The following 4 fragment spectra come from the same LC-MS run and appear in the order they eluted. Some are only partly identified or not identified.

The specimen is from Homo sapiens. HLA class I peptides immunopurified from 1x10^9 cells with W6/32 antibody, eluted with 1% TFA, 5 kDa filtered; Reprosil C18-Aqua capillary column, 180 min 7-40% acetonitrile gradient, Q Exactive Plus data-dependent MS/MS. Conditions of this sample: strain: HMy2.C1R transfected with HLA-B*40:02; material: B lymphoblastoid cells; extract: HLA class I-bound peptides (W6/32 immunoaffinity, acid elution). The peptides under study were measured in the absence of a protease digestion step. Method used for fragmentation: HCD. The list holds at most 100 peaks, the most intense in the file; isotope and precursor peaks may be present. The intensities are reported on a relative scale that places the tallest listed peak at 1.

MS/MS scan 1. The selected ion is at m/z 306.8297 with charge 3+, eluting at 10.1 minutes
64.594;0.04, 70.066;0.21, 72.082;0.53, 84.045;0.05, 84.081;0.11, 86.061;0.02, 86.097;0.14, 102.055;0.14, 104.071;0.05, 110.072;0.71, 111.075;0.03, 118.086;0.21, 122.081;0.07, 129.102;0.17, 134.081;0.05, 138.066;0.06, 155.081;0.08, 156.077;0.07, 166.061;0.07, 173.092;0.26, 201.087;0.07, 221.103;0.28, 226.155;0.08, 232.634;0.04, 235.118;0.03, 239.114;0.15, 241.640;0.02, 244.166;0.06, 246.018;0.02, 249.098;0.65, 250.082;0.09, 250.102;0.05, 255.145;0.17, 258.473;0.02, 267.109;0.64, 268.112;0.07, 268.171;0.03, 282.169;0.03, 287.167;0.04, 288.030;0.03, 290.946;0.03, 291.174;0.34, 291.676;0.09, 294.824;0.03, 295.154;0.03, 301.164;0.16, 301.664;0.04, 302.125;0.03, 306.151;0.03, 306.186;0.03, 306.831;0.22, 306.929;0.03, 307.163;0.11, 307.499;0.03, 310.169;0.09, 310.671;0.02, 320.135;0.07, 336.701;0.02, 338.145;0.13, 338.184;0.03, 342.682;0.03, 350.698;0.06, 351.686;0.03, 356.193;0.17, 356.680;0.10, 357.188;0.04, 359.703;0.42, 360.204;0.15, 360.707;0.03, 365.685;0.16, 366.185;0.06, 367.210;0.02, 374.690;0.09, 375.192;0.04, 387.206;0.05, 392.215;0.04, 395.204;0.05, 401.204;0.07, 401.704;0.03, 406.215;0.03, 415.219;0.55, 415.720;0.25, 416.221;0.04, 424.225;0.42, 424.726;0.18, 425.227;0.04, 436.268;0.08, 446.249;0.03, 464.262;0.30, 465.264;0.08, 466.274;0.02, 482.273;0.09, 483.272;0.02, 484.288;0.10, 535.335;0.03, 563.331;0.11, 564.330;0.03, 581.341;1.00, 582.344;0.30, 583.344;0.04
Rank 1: AERMIEAV [85%] or anything else [15%]
Theoretical neutral mass: 917.4641 Da; Precursor mass error: +3.5 ppm; Matched intensity: 36%; Backbone bonds with an ion: 6 of 7; Species: Homo sapiens; Order not shown by the fragments: M4-I5
Identified fragments:
72.082,imm(V)
84.045,imm(E-18)
86.097,imm(L/I)
102.055,imm(E)
118.086,y(1)
173.092,a(2)
201.087,b(2)
301.164,b(5)^2
301.664,b(5)^2 13C
306.831,p^3
307.163,p^3 13C
307.499,p^3 13C2
350.698,y(6)-18^2
356.680,b(6)-18^2
357.188,b(3)
359.703,y(6)^2
360.204,y(6)^2 13C
360.707,y(6)^2 13C2
365.685,b(6)^2
366.185,b(6)^2 13C
401.204,b(7)^2
401.704,b(7)^2 13C
415.219,y(7)-18^2
415.720,y(7)-18^2 13C
416.221,y(7)-18^2 13C2
424.225,y(7)^2
424.726,y(7)^2 13C
425.227,y(7)^2 13C2

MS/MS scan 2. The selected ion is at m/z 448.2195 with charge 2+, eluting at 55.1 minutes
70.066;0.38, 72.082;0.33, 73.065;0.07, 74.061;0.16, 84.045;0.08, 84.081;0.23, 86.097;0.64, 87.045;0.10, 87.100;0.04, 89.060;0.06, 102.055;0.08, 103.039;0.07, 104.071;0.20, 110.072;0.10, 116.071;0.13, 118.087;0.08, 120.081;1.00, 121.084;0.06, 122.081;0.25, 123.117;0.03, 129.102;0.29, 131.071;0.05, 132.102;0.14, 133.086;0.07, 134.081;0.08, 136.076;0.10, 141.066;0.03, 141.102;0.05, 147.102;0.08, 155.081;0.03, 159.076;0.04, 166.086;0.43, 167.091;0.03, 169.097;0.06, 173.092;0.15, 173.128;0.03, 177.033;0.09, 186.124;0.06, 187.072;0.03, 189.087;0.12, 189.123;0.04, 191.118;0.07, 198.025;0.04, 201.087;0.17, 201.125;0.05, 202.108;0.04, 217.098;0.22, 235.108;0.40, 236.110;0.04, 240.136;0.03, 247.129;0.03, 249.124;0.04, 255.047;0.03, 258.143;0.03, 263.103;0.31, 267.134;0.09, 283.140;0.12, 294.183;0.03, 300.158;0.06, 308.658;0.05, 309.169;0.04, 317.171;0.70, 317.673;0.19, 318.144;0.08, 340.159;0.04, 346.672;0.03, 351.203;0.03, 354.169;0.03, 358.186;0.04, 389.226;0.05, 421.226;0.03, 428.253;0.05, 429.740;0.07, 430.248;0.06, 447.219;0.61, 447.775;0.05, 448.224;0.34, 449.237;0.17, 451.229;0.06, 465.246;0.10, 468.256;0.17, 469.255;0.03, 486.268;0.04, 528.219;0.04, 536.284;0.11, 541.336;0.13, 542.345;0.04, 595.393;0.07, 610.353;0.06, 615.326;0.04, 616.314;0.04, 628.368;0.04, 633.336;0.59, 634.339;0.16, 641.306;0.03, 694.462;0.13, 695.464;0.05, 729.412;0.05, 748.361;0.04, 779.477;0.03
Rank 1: FDPANGKF [99%]
Theoretical neutral mass: 894.4236 Da; Precursor mass error: +1.0 ppm; Matched intensity: 42%; Backbone bonds with an ion: 7 of 7; Species: Homo sapiens; Order not shown by the fragments: none
Identified fragments:
70.066,imm(P)
84.081,imm(K-17)
120.081,imm(F)
121.084,imm(F) 13C
166.086,y(1)
167.091,y(1) 13C
235.108,a(2)
236.110,a(2) 13C
263.103,b(2)
283.140,int(PAN)
294.183,y(2)
308.658,y(6)-17^2
317.171,y(6)^2
317.673,y(6)^2 13C
340.159,int(PANG)
351.203,y(3)
465.246,y(4)
468.256,int(PANGK)
469.255,int(PANGK) 13C
536.284,y(5)
616.314,y(6)-17
633.336,y(6)
634.339,y(6) 13C
748.361,y(7)

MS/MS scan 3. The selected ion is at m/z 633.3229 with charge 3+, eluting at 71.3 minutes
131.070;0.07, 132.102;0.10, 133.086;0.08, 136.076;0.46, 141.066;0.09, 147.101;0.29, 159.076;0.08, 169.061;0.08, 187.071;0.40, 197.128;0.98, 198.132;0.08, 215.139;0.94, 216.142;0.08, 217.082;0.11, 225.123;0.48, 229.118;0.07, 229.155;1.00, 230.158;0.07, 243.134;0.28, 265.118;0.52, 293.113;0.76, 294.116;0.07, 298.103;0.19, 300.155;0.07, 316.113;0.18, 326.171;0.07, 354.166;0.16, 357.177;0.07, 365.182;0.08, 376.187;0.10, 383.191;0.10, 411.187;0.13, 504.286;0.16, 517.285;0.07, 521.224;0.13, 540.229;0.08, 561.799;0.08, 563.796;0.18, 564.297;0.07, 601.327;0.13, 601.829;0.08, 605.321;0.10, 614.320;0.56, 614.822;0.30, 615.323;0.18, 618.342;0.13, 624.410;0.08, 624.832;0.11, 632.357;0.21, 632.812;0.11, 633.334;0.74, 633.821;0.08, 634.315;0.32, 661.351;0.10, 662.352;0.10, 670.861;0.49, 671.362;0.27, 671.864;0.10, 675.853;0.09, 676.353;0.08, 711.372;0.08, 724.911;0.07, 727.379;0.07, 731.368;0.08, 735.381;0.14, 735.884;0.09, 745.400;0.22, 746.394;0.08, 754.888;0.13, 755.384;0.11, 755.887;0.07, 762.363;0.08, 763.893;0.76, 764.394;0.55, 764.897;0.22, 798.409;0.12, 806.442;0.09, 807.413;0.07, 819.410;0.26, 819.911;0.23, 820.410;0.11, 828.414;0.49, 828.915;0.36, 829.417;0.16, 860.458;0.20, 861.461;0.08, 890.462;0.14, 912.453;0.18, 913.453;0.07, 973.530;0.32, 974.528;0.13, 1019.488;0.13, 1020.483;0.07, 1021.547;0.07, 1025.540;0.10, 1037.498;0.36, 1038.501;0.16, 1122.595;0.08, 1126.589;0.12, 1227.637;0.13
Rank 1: unidentified

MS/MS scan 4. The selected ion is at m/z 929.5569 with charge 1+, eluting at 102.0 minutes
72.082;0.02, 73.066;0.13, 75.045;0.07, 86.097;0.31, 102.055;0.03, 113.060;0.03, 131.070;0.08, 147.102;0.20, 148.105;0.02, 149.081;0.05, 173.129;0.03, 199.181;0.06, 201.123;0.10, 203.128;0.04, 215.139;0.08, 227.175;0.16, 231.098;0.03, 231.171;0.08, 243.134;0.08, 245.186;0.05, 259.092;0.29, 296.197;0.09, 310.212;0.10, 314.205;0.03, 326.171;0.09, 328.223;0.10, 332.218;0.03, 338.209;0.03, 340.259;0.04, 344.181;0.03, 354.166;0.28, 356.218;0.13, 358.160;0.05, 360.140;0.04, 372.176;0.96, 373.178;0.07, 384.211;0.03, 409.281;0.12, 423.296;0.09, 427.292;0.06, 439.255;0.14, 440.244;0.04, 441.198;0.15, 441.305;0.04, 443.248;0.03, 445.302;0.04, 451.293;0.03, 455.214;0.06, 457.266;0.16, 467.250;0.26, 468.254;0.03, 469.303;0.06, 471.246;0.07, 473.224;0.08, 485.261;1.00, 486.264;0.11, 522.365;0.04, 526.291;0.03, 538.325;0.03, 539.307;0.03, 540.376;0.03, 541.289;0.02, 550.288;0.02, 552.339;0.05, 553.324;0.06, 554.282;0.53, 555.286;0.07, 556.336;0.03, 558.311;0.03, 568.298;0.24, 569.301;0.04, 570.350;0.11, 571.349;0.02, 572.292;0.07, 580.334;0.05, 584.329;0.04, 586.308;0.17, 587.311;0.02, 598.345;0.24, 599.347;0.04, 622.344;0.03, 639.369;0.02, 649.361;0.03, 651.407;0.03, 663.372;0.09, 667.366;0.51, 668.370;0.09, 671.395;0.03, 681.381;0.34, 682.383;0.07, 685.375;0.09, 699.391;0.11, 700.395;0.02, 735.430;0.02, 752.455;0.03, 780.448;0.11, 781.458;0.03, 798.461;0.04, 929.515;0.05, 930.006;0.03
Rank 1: EEILITVL [90%] or EIELLSIL [5%]
The fragments do not clearly separate these candidates.
Theoretical neutral mass: 928.5481 Da; Precursor mass error: +1.6 ppm; Matched intensity: 56%; Backbone bonds with an ion: 6 of 7; Order not shown by the fragments: none
Identified fragments, assuming the first:
72.082,imm(V)
86.097,imm(L/I)
102.055,a(1)
173.129,int(TV-28)
199.181,int(IL-28)
201.123,int(TV)
215.139,int(IT)
227.175,int(IL)
231.098,a(2)
231.171,y(2)
243.134,int(EI)
259.092,b(2)
310.212,int(LIT-18)
314.205,y(3)-18
328.223,int(LIT)
332.218,y(3)
338.209,int(EIL-18)
340.259,int(ILI)
344.181,a(3)
356.218,int(EIL)
372.176,b(3)
373.178,b(3) 13C
427.292,y(4)-18
441.305,int(ILIT)
445.302,y(4)
457.266,a(4)
467.250,b(4)-18
468.254,b(4)-18 13C
469.303,int(EILI)
485.261,b(4)
486.264,b(4) 13C
540.376,y(5)-18
570.350,a(5)
571.349,a(5) 13C
580.334,b(5)-18
598.345,b(5)
599.347,b(5) 13C
671.395,a(6)
681.381,b(6)-18
682.383,b(6)-18 13C
699.391,b(6)
700.395,b(6) 13C
780.448,b(7)-18
781.458,b(7)-18 13C
798.461,b(7)